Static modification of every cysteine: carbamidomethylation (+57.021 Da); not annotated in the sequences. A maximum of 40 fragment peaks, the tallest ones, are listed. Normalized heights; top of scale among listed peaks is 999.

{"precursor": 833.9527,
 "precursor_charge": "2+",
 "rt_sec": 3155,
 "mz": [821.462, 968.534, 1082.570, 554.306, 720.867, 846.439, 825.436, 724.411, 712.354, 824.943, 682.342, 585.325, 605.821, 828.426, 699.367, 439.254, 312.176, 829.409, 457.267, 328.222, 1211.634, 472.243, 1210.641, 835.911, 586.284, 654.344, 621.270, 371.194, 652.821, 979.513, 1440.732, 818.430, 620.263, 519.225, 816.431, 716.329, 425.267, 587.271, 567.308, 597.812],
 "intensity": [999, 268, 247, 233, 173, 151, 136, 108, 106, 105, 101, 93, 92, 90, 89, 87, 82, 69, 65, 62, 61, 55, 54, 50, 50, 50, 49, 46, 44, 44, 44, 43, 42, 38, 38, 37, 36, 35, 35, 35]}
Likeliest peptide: LLTEQNFPAVEIHR
Reliability: 99%
Mods: none
Molecular formula: C75H119N21O22
Theoretical neutral mass: 1665.8839 Da
Precursor mass error: +4.2 ppm
Explained intensity: 85%
Cleavages seen: 10 of 13
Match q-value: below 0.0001
Order taken from the database: A9-V10, H13-R14
Assigned peaks: 312.18 -> y2 | 425.27 -> y3 | 554.31 -> y4 | 724.41 -> y6 | 821.46 -> y7 | 968.53 -> y8 | 1082.57 -> y9 | 1210.64 -> y10 | 605.82 -> y10(2+) | 1440.73 -> y12 | 720.87 -> y12(2+) | 328.22 -> b3 | 457.27 -> b4 | 585.33 -> b5 | 699.37 -> b6 | 846.44 -> b7 | 712.35 -> y12-NH3(2+) | 439.25 -> b4-H2O | 567.31 -> b5-H2O | 682.34 -> b6-NH3 | 828.43 -> b7-H2O | 829.41 -> b7-NH3 | 824.94 -> prec-H2O(2+) | 825.44 -> prec-NH3(2+) | 472.24 -> internal-LTEQ | 519.23 -> internal-EQNF

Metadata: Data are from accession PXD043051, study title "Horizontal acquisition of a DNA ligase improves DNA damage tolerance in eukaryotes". The material is from Adineta vaga. Sample conditions: material: whole animal soluble protein extract. The peptides result from digestion with trypsin. These spectra were measured on timsTOF Pro.